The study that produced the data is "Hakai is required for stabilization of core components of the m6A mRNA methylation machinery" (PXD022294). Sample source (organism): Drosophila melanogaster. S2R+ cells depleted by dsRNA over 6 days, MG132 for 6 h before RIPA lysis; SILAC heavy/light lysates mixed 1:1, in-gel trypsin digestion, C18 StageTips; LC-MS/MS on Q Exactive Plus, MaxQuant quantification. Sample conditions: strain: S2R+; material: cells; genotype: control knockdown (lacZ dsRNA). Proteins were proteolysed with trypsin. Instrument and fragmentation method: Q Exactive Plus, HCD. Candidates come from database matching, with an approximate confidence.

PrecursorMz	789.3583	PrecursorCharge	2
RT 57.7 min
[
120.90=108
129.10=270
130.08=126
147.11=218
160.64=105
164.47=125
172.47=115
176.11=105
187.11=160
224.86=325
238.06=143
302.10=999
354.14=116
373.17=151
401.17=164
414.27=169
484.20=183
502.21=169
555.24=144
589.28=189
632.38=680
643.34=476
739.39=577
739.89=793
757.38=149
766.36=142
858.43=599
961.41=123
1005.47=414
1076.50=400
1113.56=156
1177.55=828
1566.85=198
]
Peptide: DADVTAM(ox)TNPEQAAK
Estimated probability: 0.99
Other contenders: -
Modifications: oxidation on M7; Chemical formula: C63H104N18O27S; Error: -1.2 ppm; Share of listed intensity explained: 56%; Measured neutral mass: 1576.702 Da; Stretches of unproven order: D1-D3, P10-A14
Peak annotations:
y_1-H2O 129.10
y_1 147.11
b_3 302.10
a_4 373.17
b_4 401.17
b_5-H2O 484.20
b_5 502.21
b_6-H2O 555.24
y_11++ 589.28
y_6 643.34
y_7 757.38
y_8 858.43
y_9 1005.47
y_10 1076.50
y_11 1177.55